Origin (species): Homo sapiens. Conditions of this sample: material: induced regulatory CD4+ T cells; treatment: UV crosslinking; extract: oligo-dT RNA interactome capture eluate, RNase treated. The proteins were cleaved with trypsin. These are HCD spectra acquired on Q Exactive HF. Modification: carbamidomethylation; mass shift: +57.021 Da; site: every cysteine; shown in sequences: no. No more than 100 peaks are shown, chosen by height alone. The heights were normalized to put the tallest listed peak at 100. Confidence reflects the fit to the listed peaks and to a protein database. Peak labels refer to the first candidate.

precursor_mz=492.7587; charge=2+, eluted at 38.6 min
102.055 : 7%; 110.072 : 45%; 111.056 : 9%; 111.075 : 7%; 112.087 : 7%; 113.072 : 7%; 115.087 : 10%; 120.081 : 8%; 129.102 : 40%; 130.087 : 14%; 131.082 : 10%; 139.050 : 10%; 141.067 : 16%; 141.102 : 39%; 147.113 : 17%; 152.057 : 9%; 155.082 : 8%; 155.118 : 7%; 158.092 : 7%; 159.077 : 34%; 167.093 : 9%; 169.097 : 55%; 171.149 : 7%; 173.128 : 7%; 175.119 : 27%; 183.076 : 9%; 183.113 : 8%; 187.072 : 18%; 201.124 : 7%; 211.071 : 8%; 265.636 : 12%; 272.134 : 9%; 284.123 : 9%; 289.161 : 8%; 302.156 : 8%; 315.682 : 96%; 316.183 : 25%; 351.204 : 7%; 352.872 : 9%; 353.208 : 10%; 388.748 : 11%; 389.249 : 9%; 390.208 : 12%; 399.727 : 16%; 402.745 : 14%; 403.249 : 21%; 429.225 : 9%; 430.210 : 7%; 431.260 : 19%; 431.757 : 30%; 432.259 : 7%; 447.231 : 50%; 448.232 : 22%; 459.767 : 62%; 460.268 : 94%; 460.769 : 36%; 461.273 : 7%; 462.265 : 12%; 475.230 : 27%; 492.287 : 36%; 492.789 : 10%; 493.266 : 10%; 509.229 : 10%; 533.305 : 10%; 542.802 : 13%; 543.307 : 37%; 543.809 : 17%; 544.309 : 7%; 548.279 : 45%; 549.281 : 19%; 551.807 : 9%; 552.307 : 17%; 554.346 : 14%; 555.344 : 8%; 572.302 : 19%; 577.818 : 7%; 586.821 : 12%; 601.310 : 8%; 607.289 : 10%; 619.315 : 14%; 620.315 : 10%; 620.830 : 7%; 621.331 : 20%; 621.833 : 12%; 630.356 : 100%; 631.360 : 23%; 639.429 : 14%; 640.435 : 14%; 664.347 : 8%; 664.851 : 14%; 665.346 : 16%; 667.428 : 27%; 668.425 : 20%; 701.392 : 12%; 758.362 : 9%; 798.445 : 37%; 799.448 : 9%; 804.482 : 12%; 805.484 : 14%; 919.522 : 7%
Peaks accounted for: y1 +R (175.119); y4 +LSS (462.265); y5 +A (533.305); y6 +P (630.356); y6²⁺ (315.682); y7 +A (701.392); y7²⁺ (351.204); y8 +P (798.445); y8²⁺ (399.727); b2 +GE (187.072); b3 +P (284.123); y1-NH3 (158.092); a2 (159.077); imm E (102.055); imm R-NH3 (112.087); y6²⁺ isotope (316.183); y6 isotope (631.360); y8 isotope (799.448)
First choice: GEPAPALSSR (firm, 99%)
Modified residues: none
Intensity explained: 25%
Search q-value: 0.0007
Protein: mRNA decay activator protein ZFP36L1 (ZFP36L1, Q07352)
Species: Homo sapiens
Residues the ladder does not order: G1-E2, L7-S9